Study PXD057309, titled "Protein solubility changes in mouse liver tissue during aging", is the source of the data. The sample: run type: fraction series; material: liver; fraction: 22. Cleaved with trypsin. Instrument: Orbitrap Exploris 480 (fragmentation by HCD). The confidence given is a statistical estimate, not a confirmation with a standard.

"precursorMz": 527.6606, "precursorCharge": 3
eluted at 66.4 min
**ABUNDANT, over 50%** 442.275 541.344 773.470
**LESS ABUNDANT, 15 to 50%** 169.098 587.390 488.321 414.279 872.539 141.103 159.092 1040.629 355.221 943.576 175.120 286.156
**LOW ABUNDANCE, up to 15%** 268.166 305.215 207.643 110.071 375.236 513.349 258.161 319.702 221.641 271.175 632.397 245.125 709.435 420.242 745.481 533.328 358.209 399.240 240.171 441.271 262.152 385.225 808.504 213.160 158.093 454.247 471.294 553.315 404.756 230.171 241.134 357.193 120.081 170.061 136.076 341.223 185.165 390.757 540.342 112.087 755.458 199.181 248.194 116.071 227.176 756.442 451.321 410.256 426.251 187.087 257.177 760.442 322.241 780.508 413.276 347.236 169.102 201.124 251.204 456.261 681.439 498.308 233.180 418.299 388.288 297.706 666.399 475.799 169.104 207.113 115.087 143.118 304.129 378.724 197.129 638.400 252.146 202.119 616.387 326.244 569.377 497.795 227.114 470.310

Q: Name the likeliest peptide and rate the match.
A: (+304.21)-HVPAVWVLLSR (99%)

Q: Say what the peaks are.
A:
H immonium	110.07
R-NH3 immonium	112.09
internal PA-CO	141.10
y1-NH3	158.09
W immonium	159.09
internal PA	169.10
y1	175.12
internal VL-CO	185.17
internal VP	197.13
internal LL-CO	199.18
internal LS	201.12
internal VL	213.16
b1²⁺	221.64
internal LL	227.18
y2-NH3	245.13
internal VW-CO	258.16
y2	262.15
internal VPA	268.17
b2²⁺	271.18
internal VW	286.16
intact tag	305.22
b3²⁺	319.70
internal VLL	326.24
b4²⁺	355.22
internal AVW	357.19
y3-NH3	358.21
y3	375.24
y6-NH3²⁺	378.72
internal VWV	385.23
internal WVL	399.24
b5²⁺	404.76
internal VLLS	413.28
a1	414.28
b1	442.28
internal PAVW	454.25
internal AVWV	456.26
y4-H2O	470.31
y4-NH3	471.29
y4	488.32
b6²⁺	497.80
internal VWVL	498.31
a2	513.35
b2	541.34
internal PAVWV	553.32
y5-H2O	569.38
y5	587.39
b3	638.40
internal PAVWVL	666.40
a4	681.44
b4	709.44
y6-H2O	755.46
y6-NH3	756.44
y6	773.47
a5	780.51
b5	808.50
y7	872.54
y8	943.58
y9	1040.63